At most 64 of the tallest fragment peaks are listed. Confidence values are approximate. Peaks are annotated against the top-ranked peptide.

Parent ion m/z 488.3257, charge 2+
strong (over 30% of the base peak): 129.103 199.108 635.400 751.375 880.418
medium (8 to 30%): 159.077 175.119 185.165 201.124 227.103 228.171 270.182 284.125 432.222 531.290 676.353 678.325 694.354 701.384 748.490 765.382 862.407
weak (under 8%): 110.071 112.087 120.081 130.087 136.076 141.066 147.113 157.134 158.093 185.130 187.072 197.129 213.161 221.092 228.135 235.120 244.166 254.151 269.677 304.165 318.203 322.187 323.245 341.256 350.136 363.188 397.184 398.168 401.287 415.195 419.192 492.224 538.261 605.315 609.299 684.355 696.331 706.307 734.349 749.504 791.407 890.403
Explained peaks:
ion	m/z
y1+ +R	175.119
y3+ +LI	401.287
y4++ +H	269.677
y5+ +P	635.400
y5++	318.203
y6+ +L	748.490
b2+ +VK	228.171
b3+ +L	341.256
y1-NH3+	158.093
b3-H2O+	323.245
imm H	110.071
imm R-NH3	112.087
Proposed peptide: VKLPHLIR 95%
Error: -2.1 ppm
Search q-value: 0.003
Neutral mass: 974.637 Da

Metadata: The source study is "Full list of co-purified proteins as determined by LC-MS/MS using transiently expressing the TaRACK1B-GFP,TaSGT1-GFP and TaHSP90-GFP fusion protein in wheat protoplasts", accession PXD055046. In terms of species, the sample is from Triticum aestivum. Sample details: material: protoplasts; genotype: transient expression of TaSGT1-GFP; treatment: bait TaSGT1-GFP; time: 16 h after transfection; extract: immunoprecipitation eluate. The sample was digested using trypsin. Fragmentation technique: HCD.